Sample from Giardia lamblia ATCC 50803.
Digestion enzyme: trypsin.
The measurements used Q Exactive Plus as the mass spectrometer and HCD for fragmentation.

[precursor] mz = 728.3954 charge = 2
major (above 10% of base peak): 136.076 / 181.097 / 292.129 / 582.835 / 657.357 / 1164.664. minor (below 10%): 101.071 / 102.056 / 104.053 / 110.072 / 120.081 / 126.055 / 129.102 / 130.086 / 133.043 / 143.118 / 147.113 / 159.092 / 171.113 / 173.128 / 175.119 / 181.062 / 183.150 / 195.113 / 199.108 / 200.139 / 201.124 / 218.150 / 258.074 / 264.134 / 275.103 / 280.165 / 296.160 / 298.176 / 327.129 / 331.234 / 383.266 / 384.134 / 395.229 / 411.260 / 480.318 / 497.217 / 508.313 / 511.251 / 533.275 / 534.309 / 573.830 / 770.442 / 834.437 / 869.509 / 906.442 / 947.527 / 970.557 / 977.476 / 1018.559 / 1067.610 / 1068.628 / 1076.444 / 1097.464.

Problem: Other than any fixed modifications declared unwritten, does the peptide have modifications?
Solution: No modifications to list.

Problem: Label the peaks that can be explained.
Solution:
y(1) +K 147.113
y(2) +A 218.150
y(3) +L 331.234
y(7) 657.357
y(8) +I 770.442
y(9) +V 869.509
y(10) +T 970.557
y(11) +P 1067.610
y(11)++ 534.309
y(12) +P 1164.664
y(12)++ 582.835
b(2) +YQ 292.129
y(1)-H2O 129.102
y(1)-NH3 130.086
y(2)-H2O 200.139
y(2)-NH3 201.124
y(12)-H2O++ 573.830
b(2)-NH3 275.103
a(2) 264.134
PT-CO internal 171.113
PT-H2O internal 181.097
PP internal 195.113
PT internal 199.108
PTV-H2O internal 280.165
PPT internal 296.160
PTV internal 298.176
PGGD internal 327.129
PPTV internal 395.229
PTVI internal 411.260
PPTVI internal 508.313
PGGDLA internal 511.251
imm(Q) 101.071
imm(Y) 136.076

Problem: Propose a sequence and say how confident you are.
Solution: {"YQPPTVIPGGDLAK": 0.99}

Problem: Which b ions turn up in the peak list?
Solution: b2.

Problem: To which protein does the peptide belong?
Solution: Tubulin alpha chain (GL50803_00103676, A8BPC0, Giardia intestinalis), residues 357 to 370.

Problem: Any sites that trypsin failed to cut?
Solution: No missed cleavages.

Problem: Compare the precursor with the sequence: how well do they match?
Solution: That is an error of -0.5 ppm, since the calculated m/z is 728.3957.